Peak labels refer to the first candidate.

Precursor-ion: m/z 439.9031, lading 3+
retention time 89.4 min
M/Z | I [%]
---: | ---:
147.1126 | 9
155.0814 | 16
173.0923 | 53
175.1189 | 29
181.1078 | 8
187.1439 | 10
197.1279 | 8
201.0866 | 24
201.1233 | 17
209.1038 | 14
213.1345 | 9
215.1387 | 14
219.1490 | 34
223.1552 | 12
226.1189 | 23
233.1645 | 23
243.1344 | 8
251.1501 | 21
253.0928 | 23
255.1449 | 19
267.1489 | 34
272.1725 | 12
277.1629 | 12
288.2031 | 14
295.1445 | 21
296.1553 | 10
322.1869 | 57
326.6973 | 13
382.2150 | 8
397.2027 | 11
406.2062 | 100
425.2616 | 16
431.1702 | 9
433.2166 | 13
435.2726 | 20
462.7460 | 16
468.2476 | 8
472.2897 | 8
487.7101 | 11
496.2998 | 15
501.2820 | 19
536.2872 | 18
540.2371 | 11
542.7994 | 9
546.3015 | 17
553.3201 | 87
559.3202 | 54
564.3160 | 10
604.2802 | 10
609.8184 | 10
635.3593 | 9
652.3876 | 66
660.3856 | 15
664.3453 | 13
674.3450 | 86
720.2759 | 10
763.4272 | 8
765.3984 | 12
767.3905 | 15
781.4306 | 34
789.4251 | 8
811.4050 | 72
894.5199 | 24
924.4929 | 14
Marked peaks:
- y1, 175.1189
- y2, 272.1725
- y4, 472.2897
- y5, 559.3202
- y6, 674.3450
- y7, 811.4050
- y7^2, 406.2062
- y8, 924.4929
- y8^2, 462.7460
- y9^2, 536.2872
- y10^2, 609.8184
- y2-NH3, 255.1449
- y7-H2O^2, 397.2027
- a2, 219.1490
Peptide: VFFIHDSSLPR (99%)
Mods: none | Formula: C62H92N16O16 | Precursor mass error: -0.2 ppm | Cleavages seen: 9 of 10
Probably co-isolated: AELAHLPQLEVGAHLR/4 at m/z 439.25, with b2 201.0866, y2 288.2031, y3 425.2616, y4 496.2998, y5 553.3201, y6 652.3876, y7 781.4306, y8 894.5199

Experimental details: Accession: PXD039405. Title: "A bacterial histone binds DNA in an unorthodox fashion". Experimental condition: organism: Bdellovibrio bacteriovorus; material: cells; extract: whole cell extract; method: Q Exactive, HCD, 120 min gradient. Proteins were digested with trypsin. Fragmented using HCD.